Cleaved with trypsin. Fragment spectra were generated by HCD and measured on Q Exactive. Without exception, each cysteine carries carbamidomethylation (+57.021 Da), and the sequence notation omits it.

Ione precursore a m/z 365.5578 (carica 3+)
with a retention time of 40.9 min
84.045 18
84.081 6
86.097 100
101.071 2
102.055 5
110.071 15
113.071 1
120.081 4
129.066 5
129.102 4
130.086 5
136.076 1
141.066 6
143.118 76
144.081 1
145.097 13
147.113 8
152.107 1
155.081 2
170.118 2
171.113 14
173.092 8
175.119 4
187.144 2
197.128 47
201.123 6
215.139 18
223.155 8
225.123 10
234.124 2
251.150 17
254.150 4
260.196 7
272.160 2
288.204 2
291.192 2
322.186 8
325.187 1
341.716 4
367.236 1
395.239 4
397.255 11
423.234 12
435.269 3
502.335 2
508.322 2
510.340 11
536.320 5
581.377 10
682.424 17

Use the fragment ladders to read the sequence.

The precursor at m/z 365.5578, charge 3+, has a neutral mass of 1093.652 Da.

y series (read from the C-terminus; start 19.018, water plus a proton):
y1 147.113: +128.095 = K
y2 260.196: +113.083 = L/I
y3 397.255: +137.059 = H
y4 510.340: +113.085 = L/I
y5 581.377: +71.037 = A
y6 682.424: +101.047 = T
Intact peptide (MH+) less the final y ion: 412.23 = residues not identified by this step

Result: [412.23]TALHLK, incomplete where a mass is shown. Each L may be isoleucine.

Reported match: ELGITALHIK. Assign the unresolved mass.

The gap of 412.23 is ELGI, calculated 412.232.
Peptide mass: 1093.650 Da (calculated).

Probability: 99%
Assignments: 86.10 immonium L/I, 143.12 int. LG-CO, 215.14 a2, 84.05 immonium E-H2O, 251.15 int. LH, 682.42 y6, 110.07 immonium H, 171.11 int. LG, 145.10 int. TA-CO, 423.23 int. TALH, 397.26 y3, 510.34 y4, 581.38 y5, 225.12 b2-H2O, 173.09 int. TA, 223.16 int. LH-CO, 147.11 y1, 322.19 int. ALH, 260.20 y2, 84.08 immonium K-NH3, 102.06 a1, 130.09 y1-NH3, 129.10 y1-H2O, 341.72 y6(2+), 435.27 int. ALHI, 155.08 int. TA-H2O, 291.19 y5(2+), 272.16 a3